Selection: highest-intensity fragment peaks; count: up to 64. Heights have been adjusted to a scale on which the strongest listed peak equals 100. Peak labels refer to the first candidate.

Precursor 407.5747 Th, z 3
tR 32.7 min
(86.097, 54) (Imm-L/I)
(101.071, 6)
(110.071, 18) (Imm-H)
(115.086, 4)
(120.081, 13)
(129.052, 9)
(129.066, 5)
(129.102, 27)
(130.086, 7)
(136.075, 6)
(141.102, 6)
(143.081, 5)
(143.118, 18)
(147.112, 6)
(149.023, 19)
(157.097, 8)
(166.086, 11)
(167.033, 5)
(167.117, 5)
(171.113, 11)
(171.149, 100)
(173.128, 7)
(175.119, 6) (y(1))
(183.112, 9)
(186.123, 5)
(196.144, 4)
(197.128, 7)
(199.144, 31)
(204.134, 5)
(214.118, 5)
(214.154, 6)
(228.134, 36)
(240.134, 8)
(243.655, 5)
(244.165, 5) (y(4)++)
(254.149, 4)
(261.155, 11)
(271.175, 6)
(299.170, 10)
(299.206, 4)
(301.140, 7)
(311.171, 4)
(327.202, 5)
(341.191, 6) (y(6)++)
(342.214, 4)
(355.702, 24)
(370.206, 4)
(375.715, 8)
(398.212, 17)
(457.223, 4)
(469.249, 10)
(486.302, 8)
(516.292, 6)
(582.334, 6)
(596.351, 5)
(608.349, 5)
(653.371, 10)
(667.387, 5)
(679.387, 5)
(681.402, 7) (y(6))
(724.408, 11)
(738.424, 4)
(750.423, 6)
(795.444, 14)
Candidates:
1) [+57.0215]-NRLVHGGRVR, 25%
2) NRLVH[+57.0215]GGRVR, 10%
3) INGLLEVHAVR, 10%
Measured neutral mass: 1219.702 Da

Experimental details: The sample: material: lung. enzyme=trypsin. Method used for fragmentation: HCD.